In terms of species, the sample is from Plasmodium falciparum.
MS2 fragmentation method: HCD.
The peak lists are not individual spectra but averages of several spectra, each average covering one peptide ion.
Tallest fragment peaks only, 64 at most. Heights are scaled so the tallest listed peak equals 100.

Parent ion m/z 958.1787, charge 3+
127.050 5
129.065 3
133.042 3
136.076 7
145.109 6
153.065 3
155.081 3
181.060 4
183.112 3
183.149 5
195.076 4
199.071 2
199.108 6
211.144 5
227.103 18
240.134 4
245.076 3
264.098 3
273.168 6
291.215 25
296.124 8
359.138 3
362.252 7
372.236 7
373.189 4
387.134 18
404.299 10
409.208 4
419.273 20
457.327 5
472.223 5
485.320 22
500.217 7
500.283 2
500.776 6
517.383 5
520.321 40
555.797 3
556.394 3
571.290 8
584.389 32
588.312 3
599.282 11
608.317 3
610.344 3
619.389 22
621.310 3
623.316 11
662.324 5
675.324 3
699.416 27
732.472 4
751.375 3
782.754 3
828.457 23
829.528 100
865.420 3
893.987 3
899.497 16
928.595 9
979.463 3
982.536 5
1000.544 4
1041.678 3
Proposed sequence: (itraq4)-QVLVDEATQSTEPEC(cam)LVPLVTGAK(itraq4), 99%
Modified residues: an iTRAQ 4-plex tag on the N-terminus, carbamidomethylation on C15 and an iTRAQ 4-plex tag on K24; Monoisotopic mass: 2871.5143 Da; Backbone bonds with an ion: 17 of 23
Fragment annotation: y(7) = 829.528 | y(4) = 520.321 | b(4) = 584.389 | b(5) = 699.416 | y(1) = 291.215 | b(6) = 828.457 | b(3) = 485.320 | y(5) = 619.389 | y(3) = 419.273 | internal-EP = 227.103 | internal-PEC(cam) = 387.134 | b(7) = 899.497 | internal-PEC(cam)LV = 599.282 | y(8) = 928.595 | b(2) = 372.236 | internal-PEC(cam)L = 500.217 | y(2) = 362.252 | intact tag = 145.109 | internal-EP-28 = 199.108 | b(1) = 273.168 | internal-PL = 211.144 | internal-PL-28 = 183.149 | a(3) = 457.327 | b(8)-18 = 982.536 | internal-C(cam)LV = 373.189 | b(8) = 1000.544 | y(6) = 732.472 | internal-GA = 129.065 | internal-DE = 245.076 | a(4) = 556.394 | y(9) = 1041.678 | Imm-C(cam) = 133.042